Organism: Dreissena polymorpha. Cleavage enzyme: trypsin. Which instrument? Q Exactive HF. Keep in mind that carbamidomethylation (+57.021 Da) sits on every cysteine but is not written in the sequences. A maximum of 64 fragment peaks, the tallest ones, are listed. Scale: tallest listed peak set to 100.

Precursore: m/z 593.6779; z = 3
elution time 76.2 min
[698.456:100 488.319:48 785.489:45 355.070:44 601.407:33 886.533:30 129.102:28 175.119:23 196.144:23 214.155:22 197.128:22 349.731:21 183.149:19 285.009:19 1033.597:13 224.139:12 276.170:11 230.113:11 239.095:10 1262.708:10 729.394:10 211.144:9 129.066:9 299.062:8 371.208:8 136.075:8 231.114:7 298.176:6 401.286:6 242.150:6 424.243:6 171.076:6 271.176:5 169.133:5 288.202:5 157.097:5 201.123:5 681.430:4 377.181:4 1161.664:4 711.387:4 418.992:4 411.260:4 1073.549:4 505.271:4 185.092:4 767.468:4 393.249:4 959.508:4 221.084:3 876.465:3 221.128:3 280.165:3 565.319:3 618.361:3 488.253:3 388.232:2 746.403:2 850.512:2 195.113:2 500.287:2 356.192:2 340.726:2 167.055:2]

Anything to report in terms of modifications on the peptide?
Negative.

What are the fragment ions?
{"698.456": "y6", "488.319": "y4", "785.489": "y7", "601.407": "y5", "886.533": "y8", "175.119": "y1", "214.155": "a2", "349.731": "y6(2+)", "183.149": "internal PL-CO", "1033.597": "y9", "224.139": "b2-H2O", "276.170": "internal FK", "230.113": "internal TQ", "1262.708": "y11", "729.394": "b6-NH3", "211.144": "internal PL", "371.208": "b3-H2O", "298.176": "internal SPL", "401.286": "y3", "242.150": "b2", "271.176": "y2-NH3", "288.202": "y2", "157.097": "internal SP-CO", "201.123": "internal LS", "681.430": "y6-NH3", "377.181": "internal TQF", "1161.664": "y10", "411.260": "internal PLSL", "185.092": "internal SP", "393.249": "y7(2+)", "876.465": "b7-NH3", "280.165": "internal SPL-H2O", "618.361": "b5", "500.287": "b4-NH3", "340.726": "y6-H2O(2+)"}

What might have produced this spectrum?
QIFKTQFTSPLSLIR
Certainty: 0.99

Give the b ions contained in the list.
b2 and b5.

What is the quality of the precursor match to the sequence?
Using the theoretical m/z of 593.6770, one obtains an error of +1.6 ppm.